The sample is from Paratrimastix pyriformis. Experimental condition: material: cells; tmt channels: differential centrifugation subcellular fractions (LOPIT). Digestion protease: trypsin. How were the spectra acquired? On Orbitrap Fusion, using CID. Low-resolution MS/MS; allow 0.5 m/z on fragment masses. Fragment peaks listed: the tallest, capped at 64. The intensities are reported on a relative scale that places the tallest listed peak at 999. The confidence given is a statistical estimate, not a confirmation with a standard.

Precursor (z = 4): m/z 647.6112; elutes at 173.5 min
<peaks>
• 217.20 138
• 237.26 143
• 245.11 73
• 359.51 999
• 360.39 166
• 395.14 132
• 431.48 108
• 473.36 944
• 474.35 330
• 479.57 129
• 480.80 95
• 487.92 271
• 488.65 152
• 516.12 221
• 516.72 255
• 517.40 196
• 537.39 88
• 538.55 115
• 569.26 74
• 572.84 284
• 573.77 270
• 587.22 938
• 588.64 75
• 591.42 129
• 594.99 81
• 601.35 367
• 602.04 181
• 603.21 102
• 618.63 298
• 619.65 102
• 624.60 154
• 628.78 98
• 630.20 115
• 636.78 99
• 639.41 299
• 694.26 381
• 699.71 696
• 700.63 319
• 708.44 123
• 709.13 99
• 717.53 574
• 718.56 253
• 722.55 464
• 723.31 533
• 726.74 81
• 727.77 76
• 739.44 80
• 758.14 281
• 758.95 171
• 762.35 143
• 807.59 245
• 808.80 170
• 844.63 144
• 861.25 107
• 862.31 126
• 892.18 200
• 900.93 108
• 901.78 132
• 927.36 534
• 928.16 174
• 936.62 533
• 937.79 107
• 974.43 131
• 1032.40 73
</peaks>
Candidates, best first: {"(+229.16)-C(+57.02)DAADVIGLGTLVDGLAPFPK(+229.16)": "99%"}
Modified residues: a TMT 6/10/11-plex tag on the N-terminus, carbamidomethylation on C1 and a TMT 6/10/11-plex tag on K21; Formula: C111[13C]8H193N25[15N]2O34S; Error: +0.9 ppm; Cleavages seen: 9 of 20; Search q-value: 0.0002; Stretches of unproven order: C1-D5, G8-L9, T11-L12, D14-A17, P18-F19, P20-K21
Annotated peaks:
359.51 → y4²⁺
473.36 → y2
717.53 → y4
722.55 → y12²⁺
694.26 → y11²⁺
601.35 → b10²⁺
474.35 → y2 13C
758.14 → b13²⁺
718.56 → y4 13C
807.59 → y14²⁺
762.35 → b5
237.26 → y2²⁺
974.43 → b7
708.44 → b12²⁺
861.25 → b6
537.39 → y8²⁺